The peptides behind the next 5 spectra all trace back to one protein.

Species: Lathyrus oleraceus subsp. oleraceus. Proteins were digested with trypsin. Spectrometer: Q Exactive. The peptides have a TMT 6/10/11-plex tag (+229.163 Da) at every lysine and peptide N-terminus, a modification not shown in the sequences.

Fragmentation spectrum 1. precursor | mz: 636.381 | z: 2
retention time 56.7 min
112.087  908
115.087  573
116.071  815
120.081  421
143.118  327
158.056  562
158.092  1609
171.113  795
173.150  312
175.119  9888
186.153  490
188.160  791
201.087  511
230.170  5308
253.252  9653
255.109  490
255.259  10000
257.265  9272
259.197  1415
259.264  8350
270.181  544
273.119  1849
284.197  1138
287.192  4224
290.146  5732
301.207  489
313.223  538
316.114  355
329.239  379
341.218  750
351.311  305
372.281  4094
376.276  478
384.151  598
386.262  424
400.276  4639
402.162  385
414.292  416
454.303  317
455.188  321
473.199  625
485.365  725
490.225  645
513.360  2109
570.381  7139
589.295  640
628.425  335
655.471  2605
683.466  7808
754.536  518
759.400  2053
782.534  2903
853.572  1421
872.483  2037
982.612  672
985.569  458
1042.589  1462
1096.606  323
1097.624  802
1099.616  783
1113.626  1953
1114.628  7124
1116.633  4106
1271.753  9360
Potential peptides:
#1 GIIGLVAEDR: 99%
Fragment assignments: 175.119 (y1), 290.146 (y2), 490.225 (y4), 589.295 (y5), 759.400 (y7), 872.483 (y8), 985.569 (y9), 287.192 (b1), 400.276 (b2), 513.360 (b3), 570.381 (b4), 683.466 (b5), 782.534 (b6), 853.572 (b7), 982.612 (b8), 158.092 (y1-NH3), 273.119 (y2-NH3), 402.162 (y3-NH3), 473.199 (y4-NH3), 259.197 (a1), 372.281 (a2), 485.365 (a3), 655.471 (a5), 754.536 (a6), 1271.753 (prec), 143.118 (internal IG-CO), 171.113 (internal IG), 201.087 (internal AE), 270.181 (internal GLV), 284.197 (internal IIG), 316.114 (internal AED), 341.218 (internal GLVA), 112.087 (R-NH3 immonium), 230.170 (intact tag)

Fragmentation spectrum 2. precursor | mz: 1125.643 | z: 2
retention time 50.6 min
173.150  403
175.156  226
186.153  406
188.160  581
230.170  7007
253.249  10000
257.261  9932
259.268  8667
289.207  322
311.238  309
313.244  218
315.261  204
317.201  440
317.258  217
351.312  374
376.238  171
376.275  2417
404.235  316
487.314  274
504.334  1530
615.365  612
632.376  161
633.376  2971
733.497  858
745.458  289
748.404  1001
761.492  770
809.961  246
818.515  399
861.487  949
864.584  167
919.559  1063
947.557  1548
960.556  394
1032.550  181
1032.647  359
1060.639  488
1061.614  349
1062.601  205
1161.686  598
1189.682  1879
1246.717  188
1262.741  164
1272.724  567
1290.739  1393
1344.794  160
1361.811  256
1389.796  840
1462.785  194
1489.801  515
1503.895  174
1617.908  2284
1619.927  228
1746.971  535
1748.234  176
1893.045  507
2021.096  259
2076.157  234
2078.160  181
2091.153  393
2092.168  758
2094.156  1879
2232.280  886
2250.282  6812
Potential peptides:
#1 SSKGELETVLDEQK: 99%
Fragment assignments: 376.275 (y1), 504.334 (y2), 633.376 (y3), 748.404 (y4), 861.487 (y5), 960.556 (y6), 1489.801 (y11), 317.201 (b1), 404.235 (b2), 761.492 (b3), 818.515 (b4), 947.557 (b5), 1060.639 (b6), 1189.682 (b7), 1290.739 (b8), 1389.796 (b9), 1617.908 (b11), 615.365 (y3-H2O), 1272.724 (b8-H2O), 289.207 (a1), 376.238 (a2), 733.497 (a3), 919.559 (a5), 1032.647 (a6), 1161.686 (a7), 1262.741 (a8), 1361.811 (a9), 2250.282 (prec), 230.170 (intact tag)

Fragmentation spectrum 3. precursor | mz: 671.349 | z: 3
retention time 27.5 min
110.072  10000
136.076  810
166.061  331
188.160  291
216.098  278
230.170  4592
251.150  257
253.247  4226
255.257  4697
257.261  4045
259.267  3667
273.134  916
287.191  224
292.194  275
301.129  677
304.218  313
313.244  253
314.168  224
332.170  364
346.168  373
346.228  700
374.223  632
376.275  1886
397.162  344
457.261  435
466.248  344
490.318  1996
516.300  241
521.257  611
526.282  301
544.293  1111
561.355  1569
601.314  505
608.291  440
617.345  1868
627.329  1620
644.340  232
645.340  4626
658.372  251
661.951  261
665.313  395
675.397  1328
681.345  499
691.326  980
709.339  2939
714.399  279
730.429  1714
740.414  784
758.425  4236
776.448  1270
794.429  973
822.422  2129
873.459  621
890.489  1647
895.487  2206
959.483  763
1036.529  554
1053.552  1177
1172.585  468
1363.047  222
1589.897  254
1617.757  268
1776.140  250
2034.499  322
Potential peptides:
#1 GSM[Oxidation]STIHYNTNANK: 99%
Fragment assignments: 376.275 (y1), 490.318 (y2), 561.355 (y3), 675.397 (y4), 776.448 (y5), 890.489 (y6), 1053.552 (y7), 287.191 (b1), 374.223 (b2), 521.257 (b3), 608.291 (b4), 709.339 (b5), 822.422 (b6), 959.483 (b7), 658.372 (y4-NH3), 873.459 (y6-NH3), 1036.529 (y7-NH3), 457.261 (b3-CH4SO), 544.293 (b4-CH4SO), 645.340 (b5-CH4SO), 691.326 (b5-H2O), 758.425 (b6-CH4SO), 895.487 (b7-CH4SO), 1172.585 (b9-CH4SO), 346.228 (a2), 681.345 (a5), 794.429 (a6), 216.098 (internal NT), 251.150 (internal IH), 273.134 (internal HY-CO), 301.129 (internal HY), 110.072 (H immonium), 136.076 (Y immonium), 230.170 (intact tag)

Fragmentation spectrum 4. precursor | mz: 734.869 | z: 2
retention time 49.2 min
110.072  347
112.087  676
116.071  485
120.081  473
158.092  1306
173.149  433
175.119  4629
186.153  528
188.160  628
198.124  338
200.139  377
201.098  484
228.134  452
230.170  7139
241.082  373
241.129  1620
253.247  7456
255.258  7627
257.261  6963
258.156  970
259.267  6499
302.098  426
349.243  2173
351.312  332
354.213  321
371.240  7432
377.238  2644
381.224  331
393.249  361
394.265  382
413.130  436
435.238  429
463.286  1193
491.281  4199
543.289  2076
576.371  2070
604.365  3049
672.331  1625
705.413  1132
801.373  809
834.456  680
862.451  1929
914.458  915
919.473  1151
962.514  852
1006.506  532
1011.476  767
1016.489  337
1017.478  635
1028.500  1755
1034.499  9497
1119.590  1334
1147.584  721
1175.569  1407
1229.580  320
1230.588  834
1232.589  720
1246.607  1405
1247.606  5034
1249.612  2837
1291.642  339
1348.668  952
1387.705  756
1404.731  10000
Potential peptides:
#1 FNLEEGDIM[Oxidation]R: 99%
Fragment assignments: 175.119 (y1), 435.238 (y3), 377.238 (b1), 491.281 (b2), 604.365 (b3), 862.451 (b5), 919.473 (b6), 1034.499 (b7), 1147.584 (b8), 158.092 (y1-NH3), 258.156 (y2-CH4SO), 371.240 (y3-CH4SO), 543.289 (y5-CH4SO), 672.331 (y6-CH4SO), 801.373 (y7-CH4SO), 914.458 (y8-CH4SO), 1028.500 (y9-CH4SO), 1016.489 (b7-H2O), 1017.478 (b7-NH3), 349.243 (a1), 463.286 (a2), 576.371 (a3), 834.456 (a5), 1006.506 (a7), 1119.590 (a8), 302.098 (internal EGD), 112.087 (R-NH3 immonium), 120.081 (F immonium), 230.170 (intact tag)

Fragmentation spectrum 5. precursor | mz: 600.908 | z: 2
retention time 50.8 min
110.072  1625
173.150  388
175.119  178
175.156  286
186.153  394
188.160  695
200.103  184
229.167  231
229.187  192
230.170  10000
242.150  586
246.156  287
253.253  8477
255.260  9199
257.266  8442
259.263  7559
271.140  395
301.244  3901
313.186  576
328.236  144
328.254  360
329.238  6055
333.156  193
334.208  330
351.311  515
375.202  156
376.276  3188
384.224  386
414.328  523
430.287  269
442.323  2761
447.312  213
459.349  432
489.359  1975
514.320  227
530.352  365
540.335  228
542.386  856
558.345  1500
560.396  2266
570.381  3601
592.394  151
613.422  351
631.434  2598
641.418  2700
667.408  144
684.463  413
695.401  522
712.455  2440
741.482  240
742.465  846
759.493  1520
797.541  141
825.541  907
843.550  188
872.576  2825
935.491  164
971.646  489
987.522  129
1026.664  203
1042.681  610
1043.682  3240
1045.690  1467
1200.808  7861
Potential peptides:
#1 VLQAALK: 99%
Fragment assignments: 376.276 (y1), 489.359 (y2), 560.396 (y3), 631.434 (y4), 759.493 (y5), 872.576 (y6), 329.238 (b1), 442.323 (b2), 570.381 (b3), 641.418 (b4), 712.455 (b5), 825.541 (b6), 613.422 (y4-H2O), 742.465 (y5-NH3), 301.244 (a1), 414.328 (a2), 542.386 (a3), 684.463 (a5), 797.541 (a6), 592.394 (prec-NH3(2+)), 1200.808 (prec), 271.140 (internal QAA), 313.186 (internal LQA), 384.224 (internal LQAA), 230.170 (intact tag)

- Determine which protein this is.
  p54 protein (p54, O49927, Pisum sativum).

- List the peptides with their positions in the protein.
  GIIGLVAEDR (159-168), FNLEEGDIMR (172-181), VLQAALK (239-245), SSKGELETVLDEQK (246-259), GSMSTIHYNTNANK (334-347).

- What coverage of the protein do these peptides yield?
  The sequence coverage is 55 of 483 residues, equal to 11%.